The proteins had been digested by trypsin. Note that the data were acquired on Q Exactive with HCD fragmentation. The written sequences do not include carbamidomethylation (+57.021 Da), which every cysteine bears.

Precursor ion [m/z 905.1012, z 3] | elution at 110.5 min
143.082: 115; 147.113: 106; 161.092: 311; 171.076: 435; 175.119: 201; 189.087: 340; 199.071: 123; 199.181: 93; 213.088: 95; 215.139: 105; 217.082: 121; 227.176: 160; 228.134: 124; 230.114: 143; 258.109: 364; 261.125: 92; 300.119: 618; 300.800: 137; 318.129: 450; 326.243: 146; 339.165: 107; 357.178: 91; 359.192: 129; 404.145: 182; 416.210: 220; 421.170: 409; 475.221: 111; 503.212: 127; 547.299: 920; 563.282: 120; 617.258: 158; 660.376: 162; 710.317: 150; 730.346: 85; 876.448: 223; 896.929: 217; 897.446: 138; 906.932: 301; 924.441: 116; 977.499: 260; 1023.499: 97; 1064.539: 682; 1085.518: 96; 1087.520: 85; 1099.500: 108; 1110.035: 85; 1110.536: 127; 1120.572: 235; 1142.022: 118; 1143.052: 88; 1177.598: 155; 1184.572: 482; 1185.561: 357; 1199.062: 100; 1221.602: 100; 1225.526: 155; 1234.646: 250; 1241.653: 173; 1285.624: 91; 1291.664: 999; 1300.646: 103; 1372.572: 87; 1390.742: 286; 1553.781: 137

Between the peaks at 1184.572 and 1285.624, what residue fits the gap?
Here the gap is 101.052, a match for threonine (T) with its residue mass of 101.048.

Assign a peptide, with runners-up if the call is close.
TSELNLDQFHDKTPYTIM(ox)FGPDK, very high

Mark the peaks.
m/z 147.113: y1
m/z 161.092: a2
m/z 171.076: b2-H2O
m/z 189.087: b2
m/z 300.119: b3-H2O
m/z 318.129: b3
m/z 339.165: internal ELN-H2O
m/z 357.178: internal ELN
m/z 359.192: y3
m/z 416.210: y4
m/z 563.282: y5
m/z 710.317: y6
m/z 906.932: y15²⁺
m/z 924.441: y8
m/z 1087.520: y9
m/z 1110.035: y19-CH4SO²⁺
m/z 1110.536: y19-CH4SO²⁺+i
m/z 1120.572: y10-CH4SO
m/z 1142.022: y19²⁺
m/z 1184.572: y10
m/z 1185.561: b10
m/z 1285.624: y11

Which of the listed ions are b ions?
b2, b3 and b10.

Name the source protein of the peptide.
Calnexin (Canx, P35565), residues 172 to 194.

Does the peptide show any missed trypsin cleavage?
Yes: after K12 (1 in all).

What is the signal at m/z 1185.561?
For m/z 1185.561, the assignment is b10: the first 10 residues (TSELNLDQFH), charge 1+.